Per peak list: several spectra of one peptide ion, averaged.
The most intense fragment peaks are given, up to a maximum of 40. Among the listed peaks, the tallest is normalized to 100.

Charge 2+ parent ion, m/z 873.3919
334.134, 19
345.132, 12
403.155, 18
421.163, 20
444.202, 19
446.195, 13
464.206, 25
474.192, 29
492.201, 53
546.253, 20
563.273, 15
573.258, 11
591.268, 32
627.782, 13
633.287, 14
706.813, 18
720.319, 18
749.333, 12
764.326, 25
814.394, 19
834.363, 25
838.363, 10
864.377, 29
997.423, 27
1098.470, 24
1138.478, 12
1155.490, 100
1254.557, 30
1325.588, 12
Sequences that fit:
1. AFDSAVGTYNSSFDHK (0.99)
Formula: C77H108N20O27 | Backbone bonds with an ion: 11 of 15 | Order taken from the database: A1-F2, F13-K16
Fragment annotation: 334.134 = b3, 403.155 = b4-H2O, 421.163 = b4, 464.206 = a5, 474.192 = b5-H2O, 492.201 = b5, 546.253 = y4, 563.273 = a6, 573.258 = b6-H2O, 591.268 = b6, 627.782 = y11++, 633.287 = y5, 706.813 = y13++, 720.319 = y6, 749.333 = b8, 764.326 = y14++, 834.363 = y7, 864.377 = precursor-H2O++, 997.423 = y8, 1098.470 = y9, 1155.490 = y10, 1254.557 = y11, 1325.588 = y12

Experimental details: Sample organism: Zea mays. The fragmentation method was CID.